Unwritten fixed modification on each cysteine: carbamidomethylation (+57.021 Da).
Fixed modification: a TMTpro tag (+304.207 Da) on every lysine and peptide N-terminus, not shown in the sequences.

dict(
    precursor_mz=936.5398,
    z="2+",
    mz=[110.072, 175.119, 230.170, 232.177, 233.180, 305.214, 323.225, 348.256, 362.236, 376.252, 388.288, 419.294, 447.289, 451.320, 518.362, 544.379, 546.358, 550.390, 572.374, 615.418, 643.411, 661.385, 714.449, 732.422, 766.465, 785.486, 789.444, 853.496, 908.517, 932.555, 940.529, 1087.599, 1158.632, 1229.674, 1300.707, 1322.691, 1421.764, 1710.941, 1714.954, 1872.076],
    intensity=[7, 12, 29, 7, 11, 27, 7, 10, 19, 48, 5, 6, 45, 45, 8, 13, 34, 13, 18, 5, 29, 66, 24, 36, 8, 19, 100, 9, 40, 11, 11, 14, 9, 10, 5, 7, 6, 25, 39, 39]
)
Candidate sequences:
1. GPLAAAFSSSEVK (confident)
Modifications: only the fixed ones
Formula: C72[13C]14H140N16[15N]4O25
Precursor error: +0.0 ppm
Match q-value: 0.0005
From protein: Centromere/kinetochore protein zw10 homolog (ZW10, O43264)
Location: 746-758
Species: Homo sapiens
Order not shown by the fragments: P2-L3, S10-E11
Fragment assignments:
whole tag: 305.214
b1: 362.236
y1: 451.320
a3: 544.379
y2: 550.390
b3: 572.374
a4: 615.418
b4: 643.411
b5: 714.449
y4: 766.465
b6: 785.486
y5: 853.496
b7: 932.555
y6: 940.529
y7: 1087.599
y8: 1158.632
y9: 1229.674
y10: 1300.707
b11: 1322.691
b12: 1421.764
prec: 1872.076

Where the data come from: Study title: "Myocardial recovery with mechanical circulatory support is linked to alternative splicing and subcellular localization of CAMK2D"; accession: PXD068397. The sample material stems from Homo sapiens. Enzymatic digestion was performed using trypsin. Spectra from Q Exactive HF-X. Processing: isotope clusters collapsed and converted to charge 1; other peaks left as measured.